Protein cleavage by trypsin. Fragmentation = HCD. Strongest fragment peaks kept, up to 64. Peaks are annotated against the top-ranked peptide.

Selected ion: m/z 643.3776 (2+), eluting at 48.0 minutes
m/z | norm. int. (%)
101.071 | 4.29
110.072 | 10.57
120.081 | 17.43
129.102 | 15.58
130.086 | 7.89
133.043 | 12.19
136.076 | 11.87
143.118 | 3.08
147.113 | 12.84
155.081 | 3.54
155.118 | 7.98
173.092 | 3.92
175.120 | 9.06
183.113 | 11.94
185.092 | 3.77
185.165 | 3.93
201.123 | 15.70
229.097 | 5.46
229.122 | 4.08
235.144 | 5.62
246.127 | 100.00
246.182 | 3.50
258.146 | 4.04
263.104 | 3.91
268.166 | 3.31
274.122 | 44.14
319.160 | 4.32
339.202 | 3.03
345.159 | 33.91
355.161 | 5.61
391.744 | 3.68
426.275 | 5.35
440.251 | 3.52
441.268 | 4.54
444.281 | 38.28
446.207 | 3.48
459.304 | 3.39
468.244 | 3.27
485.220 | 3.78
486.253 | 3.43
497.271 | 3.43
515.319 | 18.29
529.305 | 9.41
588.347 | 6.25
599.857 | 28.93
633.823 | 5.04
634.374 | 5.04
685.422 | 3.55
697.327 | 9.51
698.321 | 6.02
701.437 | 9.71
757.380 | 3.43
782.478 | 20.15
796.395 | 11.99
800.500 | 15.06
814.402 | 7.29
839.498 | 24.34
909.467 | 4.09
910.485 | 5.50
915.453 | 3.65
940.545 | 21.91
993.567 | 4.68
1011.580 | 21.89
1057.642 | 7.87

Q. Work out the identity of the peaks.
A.
  129.102 y1-H2O
  130.086 y1-NH3
  147.113 y1
  201.123 a2
  229.122 b2
  355.161 b4-H2O
  391.744 y7-H2O++
  459.304 y4
  468.244 b5-H2O
  486.253 b5
  588.347 y5
  634.374 prec-H2O++
  701.437 y6
  782.478 y7-H2O
  800.500 y7
  1057.642 y10

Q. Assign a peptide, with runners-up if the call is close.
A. {"EVSGIVLEVGRK": 0.99}
Apparently also in the isolation window: C[Carbamidomethyl]LATGPGIAPTVK/2 at m/z 642.85, with y2 246.182, b2 274.122, b3 345.159, y4 444.281, b4 446.207, y5 515.319, y7 685.422, y9 839.498, y10 940.545, y11 1011.580